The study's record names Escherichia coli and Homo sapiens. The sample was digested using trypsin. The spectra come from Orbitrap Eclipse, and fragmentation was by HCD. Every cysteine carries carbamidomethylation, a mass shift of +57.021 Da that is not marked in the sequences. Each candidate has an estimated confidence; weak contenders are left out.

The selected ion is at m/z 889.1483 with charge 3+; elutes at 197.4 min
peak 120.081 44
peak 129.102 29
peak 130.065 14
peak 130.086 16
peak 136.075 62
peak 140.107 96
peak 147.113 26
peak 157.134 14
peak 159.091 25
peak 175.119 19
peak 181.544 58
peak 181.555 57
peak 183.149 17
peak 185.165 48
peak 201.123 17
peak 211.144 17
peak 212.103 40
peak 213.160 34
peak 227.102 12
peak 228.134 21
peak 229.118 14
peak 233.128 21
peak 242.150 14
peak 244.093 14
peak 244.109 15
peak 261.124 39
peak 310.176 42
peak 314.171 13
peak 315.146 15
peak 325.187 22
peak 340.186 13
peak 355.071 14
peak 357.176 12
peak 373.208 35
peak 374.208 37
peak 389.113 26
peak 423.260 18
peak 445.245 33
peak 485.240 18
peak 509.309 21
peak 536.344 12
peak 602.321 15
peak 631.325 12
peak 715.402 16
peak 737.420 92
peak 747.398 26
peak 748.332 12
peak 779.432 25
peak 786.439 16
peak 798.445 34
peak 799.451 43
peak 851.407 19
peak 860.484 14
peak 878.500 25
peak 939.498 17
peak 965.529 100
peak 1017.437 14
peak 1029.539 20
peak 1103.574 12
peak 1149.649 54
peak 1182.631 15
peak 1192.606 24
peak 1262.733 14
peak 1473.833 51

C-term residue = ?
K, lysine.

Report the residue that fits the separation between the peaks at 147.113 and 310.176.
The gap amounts to 163.063; the matching residue is tyrosine (Y) at residue mass 163.063.

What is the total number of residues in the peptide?
Its length is 22 residues.

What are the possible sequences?
#1 IVEPYIAWGYPNLK(prop)SVNELIYK - fairly high, 90%

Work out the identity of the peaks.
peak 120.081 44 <unknown>
peak 129.102 29 <y1-18>
peak 130.065 14 <unknown>
peak 130.086 16 <y1-17>
peak 136.075 62 <Imm-Y>
peak 140.107 96 <unknown>
peak 147.113 26 <y1>
peak 157.134 14 <unknown>
peak 159.091 25 <Imm-W>
peak 175.119 19 <unknown>
peak 181.544 58 <unknown>
peak 181.555 57 <unknown>
peak 183.149 17 <unknown>
peak 185.165 48 <a2>
peak 201.123 17 <int(VE-28)>
peak 211.144 17 <unknown>
peak 212.103 40 <int(PN)>
peak 213.160 34 <b2>
peak 227.102 12 <int(EP)>
peak 228.134 21 <int(NL)>
peak 229.118 14 <int(VE)>
peak 233.128 21 <int(PY-28)>
peak 242.150 14 <unknown>
peak 244.093 14 <int(NE)>
peak 244.109 15 <int(WG)>
peak 261.124 39 <int(PY)>
peak 310.176 42 <y2>
peak 314.171 13 <unknown>
peak 315.146 15 <int(AWG)>
peak 325.187 22 <int(PNL)>
peak 340.186 13 <unknown>
peak 355.071 14 <unknown>
peak 357.176 12 <int(NEL)>
peak 373.208 35 <unknown>
peak 374.208 37 <int(PYI)>
peak 389.113 26 <unknown>
peak 423.260 18 <y3>
peak 445.245 33 <int(PYIA)>
peak 485.240 18 <unknown>
peak 509.309 21 <int(PNLK(prop))>
peak 536.344 12 <y4>
peak 602.321 15 <b5>
peak 631.325 12 <int(PYIAW)>
peak 715.402 16 <b6>
peak 737.420 92 <y12^2>
peak 747.398 26 <unknown>
peak 748.332 12 <unknown>
peak 779.432 25 <y6>
peak 786.439 16 <b7>
peak 798.445 34 <unknown>
peak 799.451 43 <unknown>
peak 851.407 19 <unknown>
peak 860.484 14 <y7-18>
peak 878.500 25 <y7>
peak 939.498 17 <unknown>
peak 965.529 100 <y8>
peak 1017.437 14 <unknown>
peak 1029.539 20 <b9>
peak 1103.574 12 <unknown>
peak 1149.649 54 <y9>
peak 1182.631 15 <unknown>
peak 1192.606 24 <b10>
peak 1262.733 14 <y10>
peak 1473.833 51 <y12>